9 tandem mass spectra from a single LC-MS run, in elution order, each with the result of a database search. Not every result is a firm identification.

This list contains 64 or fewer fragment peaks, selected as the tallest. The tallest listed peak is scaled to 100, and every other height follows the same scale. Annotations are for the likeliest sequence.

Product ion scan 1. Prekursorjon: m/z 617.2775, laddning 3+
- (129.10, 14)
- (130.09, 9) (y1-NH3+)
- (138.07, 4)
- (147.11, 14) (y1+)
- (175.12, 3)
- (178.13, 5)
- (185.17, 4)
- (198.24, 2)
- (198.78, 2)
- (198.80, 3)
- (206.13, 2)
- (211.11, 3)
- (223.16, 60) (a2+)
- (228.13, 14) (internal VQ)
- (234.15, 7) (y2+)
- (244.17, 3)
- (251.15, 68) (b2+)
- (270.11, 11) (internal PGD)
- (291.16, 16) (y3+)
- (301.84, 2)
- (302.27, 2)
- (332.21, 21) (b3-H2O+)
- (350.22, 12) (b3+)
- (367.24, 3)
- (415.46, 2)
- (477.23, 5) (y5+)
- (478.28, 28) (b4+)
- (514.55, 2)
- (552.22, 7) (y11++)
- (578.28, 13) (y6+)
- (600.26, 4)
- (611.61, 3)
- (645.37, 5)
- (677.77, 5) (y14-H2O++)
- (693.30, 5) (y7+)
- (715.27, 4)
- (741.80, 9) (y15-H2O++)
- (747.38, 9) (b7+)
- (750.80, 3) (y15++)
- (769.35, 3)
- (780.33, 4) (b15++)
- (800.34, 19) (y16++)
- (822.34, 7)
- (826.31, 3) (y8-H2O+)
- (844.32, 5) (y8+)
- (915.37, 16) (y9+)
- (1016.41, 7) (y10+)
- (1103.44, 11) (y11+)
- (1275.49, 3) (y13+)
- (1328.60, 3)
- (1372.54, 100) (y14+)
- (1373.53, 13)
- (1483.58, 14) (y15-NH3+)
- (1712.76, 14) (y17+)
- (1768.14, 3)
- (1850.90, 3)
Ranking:
1. HLVQPGDSTAEDTGEGSK, carrying a sodium ion in place of a proton (+21.982 Da) at an undetermined site (confidence 0.90)
Species: Sordaria macrospora

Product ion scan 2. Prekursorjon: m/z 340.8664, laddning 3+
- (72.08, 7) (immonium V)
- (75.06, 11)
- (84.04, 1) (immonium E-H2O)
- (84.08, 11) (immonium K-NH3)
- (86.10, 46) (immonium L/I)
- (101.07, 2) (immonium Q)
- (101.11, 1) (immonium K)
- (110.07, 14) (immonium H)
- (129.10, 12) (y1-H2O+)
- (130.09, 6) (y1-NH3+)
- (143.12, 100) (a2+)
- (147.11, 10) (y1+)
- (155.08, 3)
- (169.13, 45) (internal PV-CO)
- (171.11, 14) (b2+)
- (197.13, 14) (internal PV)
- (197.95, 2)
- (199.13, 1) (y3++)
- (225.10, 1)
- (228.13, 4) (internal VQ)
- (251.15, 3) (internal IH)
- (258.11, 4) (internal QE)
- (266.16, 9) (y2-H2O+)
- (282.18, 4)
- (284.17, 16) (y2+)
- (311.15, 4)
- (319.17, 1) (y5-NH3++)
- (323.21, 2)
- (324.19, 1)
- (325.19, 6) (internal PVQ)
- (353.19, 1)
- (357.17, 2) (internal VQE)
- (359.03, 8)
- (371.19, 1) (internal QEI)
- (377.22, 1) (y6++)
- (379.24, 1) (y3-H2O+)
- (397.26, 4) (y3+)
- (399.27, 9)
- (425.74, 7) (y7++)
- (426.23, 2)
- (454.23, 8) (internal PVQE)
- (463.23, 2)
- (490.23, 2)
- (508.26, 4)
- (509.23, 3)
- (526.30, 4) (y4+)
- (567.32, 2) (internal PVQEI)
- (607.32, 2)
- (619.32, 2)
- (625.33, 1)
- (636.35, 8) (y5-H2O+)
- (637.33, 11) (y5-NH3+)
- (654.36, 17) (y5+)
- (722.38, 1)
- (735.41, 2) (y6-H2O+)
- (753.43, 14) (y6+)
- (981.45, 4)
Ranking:
1. GIPVQEIHK (confidence 0.99)
Elemental formula: C46H77N13O13
Error: +1.0 ppm
Species: Sordaria macrospora
Cleavage: one end was not made by the enzyme

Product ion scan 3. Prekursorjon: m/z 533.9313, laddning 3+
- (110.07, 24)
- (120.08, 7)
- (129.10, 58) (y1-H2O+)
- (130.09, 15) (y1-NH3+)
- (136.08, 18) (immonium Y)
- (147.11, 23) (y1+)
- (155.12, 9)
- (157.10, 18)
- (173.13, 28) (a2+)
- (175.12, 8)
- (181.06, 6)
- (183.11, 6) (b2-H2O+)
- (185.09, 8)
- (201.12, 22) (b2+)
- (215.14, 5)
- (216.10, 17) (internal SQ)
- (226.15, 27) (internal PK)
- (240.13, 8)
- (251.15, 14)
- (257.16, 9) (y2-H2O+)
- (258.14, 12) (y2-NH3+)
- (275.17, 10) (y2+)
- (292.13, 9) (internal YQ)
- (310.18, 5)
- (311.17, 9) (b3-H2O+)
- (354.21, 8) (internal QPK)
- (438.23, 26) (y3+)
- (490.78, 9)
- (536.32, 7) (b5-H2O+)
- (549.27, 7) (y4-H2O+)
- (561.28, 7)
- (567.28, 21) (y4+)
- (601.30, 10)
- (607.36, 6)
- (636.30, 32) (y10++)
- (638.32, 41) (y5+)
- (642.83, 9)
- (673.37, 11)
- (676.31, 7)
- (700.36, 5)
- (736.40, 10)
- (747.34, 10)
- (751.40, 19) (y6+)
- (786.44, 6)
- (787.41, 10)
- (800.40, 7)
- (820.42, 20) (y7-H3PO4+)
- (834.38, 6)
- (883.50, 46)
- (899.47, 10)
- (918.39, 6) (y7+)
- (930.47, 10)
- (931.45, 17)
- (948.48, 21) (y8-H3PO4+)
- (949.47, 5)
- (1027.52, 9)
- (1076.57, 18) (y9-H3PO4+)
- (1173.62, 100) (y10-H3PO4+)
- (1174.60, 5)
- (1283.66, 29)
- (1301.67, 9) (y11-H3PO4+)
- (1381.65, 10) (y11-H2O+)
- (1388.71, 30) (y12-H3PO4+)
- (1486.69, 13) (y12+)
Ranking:
1. LSQPKQS(ph)LAEYQK (confidence 0.98)
Elemental formula: C67H111N18O25P
Error: +1.0 ppm
Species: Sordaria macrospora

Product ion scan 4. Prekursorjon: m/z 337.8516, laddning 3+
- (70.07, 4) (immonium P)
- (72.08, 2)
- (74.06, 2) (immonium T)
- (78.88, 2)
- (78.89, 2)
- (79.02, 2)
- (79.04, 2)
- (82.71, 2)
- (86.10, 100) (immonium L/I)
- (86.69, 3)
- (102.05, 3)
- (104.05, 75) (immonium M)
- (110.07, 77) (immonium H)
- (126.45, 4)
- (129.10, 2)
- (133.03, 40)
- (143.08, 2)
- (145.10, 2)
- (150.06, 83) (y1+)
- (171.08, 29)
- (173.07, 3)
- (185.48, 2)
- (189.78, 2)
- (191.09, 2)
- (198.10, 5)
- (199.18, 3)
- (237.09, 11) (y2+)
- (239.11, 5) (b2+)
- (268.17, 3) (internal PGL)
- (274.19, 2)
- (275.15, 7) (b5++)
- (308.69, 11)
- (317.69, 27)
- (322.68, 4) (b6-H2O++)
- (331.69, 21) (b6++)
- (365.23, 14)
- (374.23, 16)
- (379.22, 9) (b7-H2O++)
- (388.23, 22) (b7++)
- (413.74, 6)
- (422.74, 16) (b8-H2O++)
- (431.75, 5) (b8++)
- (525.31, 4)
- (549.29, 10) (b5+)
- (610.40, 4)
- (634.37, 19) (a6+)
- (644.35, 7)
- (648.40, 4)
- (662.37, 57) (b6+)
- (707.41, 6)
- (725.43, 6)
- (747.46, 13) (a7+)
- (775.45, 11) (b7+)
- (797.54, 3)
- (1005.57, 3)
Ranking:
1. HTRPGLLSM (confidence 0.95)
Elemental formula: C43H74N14O12S
Error: -0.2 ppm
Species: Sordaria macrospora
Cleavage: one end was not made by the enzyme

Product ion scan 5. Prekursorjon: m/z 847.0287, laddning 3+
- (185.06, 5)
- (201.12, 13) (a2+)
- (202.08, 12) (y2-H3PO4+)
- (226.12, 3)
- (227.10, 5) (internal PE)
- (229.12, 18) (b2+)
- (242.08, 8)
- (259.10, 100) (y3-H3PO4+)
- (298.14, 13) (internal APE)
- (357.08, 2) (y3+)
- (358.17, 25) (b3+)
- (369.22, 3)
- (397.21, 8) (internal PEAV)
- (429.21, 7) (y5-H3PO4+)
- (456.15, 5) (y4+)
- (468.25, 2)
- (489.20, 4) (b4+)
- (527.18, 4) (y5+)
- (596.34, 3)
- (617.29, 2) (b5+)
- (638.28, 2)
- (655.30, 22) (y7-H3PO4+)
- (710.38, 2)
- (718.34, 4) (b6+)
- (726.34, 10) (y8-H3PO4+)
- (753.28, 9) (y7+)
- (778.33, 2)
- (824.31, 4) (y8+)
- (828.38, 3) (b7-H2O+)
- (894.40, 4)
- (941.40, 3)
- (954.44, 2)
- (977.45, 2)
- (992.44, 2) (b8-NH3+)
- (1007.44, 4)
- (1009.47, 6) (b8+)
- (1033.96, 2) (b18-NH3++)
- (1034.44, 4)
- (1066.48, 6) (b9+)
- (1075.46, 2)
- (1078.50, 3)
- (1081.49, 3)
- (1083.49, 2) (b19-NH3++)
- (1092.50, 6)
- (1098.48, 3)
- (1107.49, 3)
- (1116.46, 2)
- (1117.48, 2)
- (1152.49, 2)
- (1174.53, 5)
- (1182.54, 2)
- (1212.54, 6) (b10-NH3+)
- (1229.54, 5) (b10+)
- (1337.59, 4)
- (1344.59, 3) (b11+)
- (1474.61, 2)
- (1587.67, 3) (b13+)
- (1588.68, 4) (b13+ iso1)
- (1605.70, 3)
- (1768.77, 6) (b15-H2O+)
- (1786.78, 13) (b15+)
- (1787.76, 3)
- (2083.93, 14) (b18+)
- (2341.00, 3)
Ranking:
1. VEEMKTQYGYDENKAPEAVGS(ph)N (confidence 0.99)
Elemental formula: C104H160N27O43PS
Error: +0.8 ppm
Species: Sordaria macrospora

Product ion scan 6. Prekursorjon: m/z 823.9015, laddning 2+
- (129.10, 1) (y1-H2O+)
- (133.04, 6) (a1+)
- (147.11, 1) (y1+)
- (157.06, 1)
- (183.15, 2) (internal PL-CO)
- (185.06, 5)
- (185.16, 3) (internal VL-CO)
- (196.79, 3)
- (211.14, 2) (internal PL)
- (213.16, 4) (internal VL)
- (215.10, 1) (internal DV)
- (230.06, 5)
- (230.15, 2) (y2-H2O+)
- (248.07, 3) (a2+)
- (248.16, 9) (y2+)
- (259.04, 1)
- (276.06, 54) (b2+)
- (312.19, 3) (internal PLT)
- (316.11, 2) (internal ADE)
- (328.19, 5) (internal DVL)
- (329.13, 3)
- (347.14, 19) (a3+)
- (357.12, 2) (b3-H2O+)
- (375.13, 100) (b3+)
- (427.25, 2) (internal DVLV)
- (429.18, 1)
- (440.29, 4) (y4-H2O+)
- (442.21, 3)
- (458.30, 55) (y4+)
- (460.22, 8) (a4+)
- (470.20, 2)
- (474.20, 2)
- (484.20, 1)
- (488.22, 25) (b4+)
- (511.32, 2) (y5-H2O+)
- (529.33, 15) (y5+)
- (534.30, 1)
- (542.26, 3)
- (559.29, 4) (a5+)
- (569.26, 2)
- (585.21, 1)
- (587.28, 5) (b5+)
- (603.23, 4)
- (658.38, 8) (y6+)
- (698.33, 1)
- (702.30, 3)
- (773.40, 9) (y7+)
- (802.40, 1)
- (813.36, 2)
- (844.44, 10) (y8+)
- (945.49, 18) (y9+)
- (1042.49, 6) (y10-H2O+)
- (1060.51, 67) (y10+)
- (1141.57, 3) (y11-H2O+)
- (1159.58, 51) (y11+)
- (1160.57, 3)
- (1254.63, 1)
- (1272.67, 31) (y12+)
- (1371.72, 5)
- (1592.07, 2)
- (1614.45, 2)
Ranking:
1. C(cam)DVLVDTADEAPLTK (confidence 0.99)
Elemental formula: C69H115N17O27S
Error: +0.9 ppm
Species: Sordaria macrospora
Cleavage: one end was not made by the enzyme

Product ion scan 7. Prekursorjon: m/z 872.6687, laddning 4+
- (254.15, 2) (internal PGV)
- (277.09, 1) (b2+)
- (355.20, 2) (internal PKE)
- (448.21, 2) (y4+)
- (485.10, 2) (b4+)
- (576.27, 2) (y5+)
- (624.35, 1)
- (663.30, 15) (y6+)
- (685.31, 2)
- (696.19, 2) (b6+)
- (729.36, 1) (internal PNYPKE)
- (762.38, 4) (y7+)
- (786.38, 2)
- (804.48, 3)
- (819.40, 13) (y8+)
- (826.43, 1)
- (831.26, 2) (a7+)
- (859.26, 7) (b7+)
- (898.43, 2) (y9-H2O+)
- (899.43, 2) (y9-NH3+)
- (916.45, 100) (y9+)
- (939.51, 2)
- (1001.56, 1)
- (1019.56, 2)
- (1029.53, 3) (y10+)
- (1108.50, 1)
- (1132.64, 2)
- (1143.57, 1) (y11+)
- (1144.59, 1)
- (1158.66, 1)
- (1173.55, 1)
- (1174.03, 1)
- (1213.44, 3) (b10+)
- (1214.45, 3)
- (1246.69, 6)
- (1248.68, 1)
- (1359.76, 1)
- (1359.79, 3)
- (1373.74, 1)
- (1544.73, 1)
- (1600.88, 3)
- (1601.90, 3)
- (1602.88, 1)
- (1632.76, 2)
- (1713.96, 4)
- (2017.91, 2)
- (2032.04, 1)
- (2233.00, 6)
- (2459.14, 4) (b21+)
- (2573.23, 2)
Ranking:
1. M(ox)EC(triox)GPNYPKEPPIIHFVSQINLPGVSQTDGR (confidence 0.40)

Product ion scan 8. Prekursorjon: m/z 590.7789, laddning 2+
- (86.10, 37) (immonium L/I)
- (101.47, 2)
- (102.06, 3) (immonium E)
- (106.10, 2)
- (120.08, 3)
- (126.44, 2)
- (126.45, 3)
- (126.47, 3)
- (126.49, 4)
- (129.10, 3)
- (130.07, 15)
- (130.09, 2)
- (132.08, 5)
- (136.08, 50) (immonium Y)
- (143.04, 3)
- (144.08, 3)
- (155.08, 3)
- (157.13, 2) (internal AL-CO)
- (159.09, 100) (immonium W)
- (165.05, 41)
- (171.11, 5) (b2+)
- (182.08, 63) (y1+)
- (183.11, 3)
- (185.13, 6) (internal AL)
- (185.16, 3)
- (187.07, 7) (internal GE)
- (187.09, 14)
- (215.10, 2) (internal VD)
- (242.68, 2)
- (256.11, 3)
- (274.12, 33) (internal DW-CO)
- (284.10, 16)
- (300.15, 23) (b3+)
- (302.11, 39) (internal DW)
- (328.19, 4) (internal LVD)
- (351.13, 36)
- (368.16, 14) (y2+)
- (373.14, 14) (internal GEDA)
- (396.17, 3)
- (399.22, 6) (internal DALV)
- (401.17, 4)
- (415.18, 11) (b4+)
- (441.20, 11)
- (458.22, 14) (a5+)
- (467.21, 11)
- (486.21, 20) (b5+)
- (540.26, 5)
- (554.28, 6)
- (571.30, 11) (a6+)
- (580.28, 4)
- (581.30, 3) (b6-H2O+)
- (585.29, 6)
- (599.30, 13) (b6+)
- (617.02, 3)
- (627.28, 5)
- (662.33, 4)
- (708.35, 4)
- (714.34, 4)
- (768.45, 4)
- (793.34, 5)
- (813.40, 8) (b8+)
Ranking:
1. LGEDALVDWY (confidence 0.99)
Elemental formula: C55H77N11O18
Error: -1.3 ppm
Species: Sordaria macrospora
Cleavage: one end was not made by the enzyme

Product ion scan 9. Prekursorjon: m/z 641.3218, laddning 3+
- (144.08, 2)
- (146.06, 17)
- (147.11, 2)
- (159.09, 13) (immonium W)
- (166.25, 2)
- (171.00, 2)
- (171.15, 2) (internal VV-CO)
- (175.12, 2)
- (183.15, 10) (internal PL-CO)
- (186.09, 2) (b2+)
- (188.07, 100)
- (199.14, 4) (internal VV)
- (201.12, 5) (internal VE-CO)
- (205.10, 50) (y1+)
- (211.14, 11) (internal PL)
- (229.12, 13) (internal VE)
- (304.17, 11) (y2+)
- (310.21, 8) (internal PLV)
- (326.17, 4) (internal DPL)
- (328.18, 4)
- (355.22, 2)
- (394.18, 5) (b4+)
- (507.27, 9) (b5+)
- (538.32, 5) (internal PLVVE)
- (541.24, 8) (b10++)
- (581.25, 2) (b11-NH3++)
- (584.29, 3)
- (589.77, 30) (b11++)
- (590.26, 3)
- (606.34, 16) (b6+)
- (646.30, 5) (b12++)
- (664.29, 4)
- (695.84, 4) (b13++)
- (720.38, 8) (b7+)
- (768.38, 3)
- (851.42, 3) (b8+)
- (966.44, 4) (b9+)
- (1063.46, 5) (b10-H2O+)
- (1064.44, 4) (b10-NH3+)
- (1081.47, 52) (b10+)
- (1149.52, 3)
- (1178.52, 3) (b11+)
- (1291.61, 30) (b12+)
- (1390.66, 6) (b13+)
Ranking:
1. NAAHLVNMDDPLVVEVW (confidence 0.99)
Elemental formula: C86H132N22O26S
Error: +1.7 ppm
Species: Sordaria macrospora
Cleavage: one end was not made by the enzyme

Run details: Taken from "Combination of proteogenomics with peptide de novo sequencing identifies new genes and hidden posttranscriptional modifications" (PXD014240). The sample analysed here came from Sordaria macrospora. The protease here was trypsin.